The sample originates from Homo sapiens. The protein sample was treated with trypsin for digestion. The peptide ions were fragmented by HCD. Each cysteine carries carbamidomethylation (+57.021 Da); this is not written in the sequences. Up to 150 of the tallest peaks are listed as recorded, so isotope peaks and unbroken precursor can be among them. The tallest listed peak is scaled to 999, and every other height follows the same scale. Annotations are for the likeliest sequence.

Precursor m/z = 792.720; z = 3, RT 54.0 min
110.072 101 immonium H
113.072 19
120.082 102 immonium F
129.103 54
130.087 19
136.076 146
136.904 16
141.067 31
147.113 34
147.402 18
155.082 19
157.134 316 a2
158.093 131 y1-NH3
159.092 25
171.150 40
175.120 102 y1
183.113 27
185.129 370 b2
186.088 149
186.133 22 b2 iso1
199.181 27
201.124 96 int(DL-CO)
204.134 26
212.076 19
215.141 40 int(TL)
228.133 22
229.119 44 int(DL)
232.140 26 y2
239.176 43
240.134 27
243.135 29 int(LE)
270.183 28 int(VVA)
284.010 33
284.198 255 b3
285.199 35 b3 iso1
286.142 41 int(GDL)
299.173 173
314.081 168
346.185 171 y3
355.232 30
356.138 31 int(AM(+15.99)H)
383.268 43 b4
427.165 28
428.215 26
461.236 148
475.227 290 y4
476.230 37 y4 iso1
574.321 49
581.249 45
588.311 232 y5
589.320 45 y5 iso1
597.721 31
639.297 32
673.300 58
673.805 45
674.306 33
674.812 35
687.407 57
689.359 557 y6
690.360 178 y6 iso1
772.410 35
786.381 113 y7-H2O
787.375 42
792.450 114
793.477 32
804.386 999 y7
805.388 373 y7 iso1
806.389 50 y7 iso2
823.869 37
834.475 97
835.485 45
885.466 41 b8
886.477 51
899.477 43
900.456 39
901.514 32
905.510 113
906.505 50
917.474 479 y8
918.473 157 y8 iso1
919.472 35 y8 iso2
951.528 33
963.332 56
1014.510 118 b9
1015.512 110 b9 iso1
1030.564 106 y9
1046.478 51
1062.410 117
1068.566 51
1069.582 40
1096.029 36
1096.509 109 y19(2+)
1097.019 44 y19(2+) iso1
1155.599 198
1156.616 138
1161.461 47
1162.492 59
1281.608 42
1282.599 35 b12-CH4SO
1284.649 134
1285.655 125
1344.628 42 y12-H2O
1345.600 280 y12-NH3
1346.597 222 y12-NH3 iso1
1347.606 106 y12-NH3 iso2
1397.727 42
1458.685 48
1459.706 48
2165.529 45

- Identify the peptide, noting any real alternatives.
  ALVVAM(+15.99)HFECGDLLDTLENGR
Match probability: 0.99

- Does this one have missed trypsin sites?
  None were missed.